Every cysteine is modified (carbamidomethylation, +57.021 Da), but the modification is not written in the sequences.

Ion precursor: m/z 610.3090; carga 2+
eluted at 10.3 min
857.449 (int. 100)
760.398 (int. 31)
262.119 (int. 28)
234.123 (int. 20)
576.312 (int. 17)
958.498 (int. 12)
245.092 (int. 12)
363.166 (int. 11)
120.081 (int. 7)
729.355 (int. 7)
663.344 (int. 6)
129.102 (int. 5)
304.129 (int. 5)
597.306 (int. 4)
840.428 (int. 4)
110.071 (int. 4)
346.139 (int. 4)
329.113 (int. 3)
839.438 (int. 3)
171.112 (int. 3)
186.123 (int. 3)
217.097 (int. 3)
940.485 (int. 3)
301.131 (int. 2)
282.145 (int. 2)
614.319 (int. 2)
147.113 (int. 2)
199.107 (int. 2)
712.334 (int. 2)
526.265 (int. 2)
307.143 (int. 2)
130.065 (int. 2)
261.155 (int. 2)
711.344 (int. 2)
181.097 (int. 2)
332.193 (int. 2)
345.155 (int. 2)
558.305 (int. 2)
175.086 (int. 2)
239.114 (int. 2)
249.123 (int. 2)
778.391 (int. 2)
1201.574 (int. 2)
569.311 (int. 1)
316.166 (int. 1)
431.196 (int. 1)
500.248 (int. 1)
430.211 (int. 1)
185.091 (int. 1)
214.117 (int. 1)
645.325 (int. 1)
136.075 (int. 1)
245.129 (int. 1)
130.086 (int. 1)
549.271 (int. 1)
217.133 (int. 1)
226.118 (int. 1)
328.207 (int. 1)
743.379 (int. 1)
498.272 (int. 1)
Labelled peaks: 147.113 [y1 +K], 261.155 [y2 +N], 332.193 [y3 +A], 576.312 [y5 +PF], 663.344 [y6 +S], 760.398 [y7 +P], 857.449 [y8 +P], 958.498 [y9 +T], 262.119 [b2 +NF], 363.166 [b3 +T], 129.102 [y1-H2O], 130.086 [y1-NH3], 839.438 [y8-H2O], 840.428 [y8-NH3], 940.485 [y9-H2O], 245.092 [b2-NH3], 345.155 [b3-H2O], 346.139 [b3-NH3], 234.123 [a2], 171.112 [internal TP-CO], 181.097 [internal TP-H2O], 185.091 [internal PS], 199.107 [internal TP], 217.133 [internal PF-CO], 245.129 [internal PF], 249.123 [internal FT], 282.145 [internal PPS], 316.166 [internal PFA], 430.211 [internal PFAN], 500.248 [internal PSPFA], 526.265 [internal PPSPF], 597.306 [internal PPSPFA], 120.081 [F immonium]
Top hit: NFTPPSPFANK
Probability: 0.99
PTMs: none; Calculated monoisotopic mass: 1218.6033 Da; Share of listed intensity explained: 84%; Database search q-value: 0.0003; Neutral mass: 1218.603 Da; Order not shown by the fragments: N1-F2, P7-F8

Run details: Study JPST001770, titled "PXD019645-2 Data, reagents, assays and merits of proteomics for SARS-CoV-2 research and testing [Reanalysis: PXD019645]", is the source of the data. The protease used was trypsin. The spectra were recorded on Orbitrap Fusion Lumos.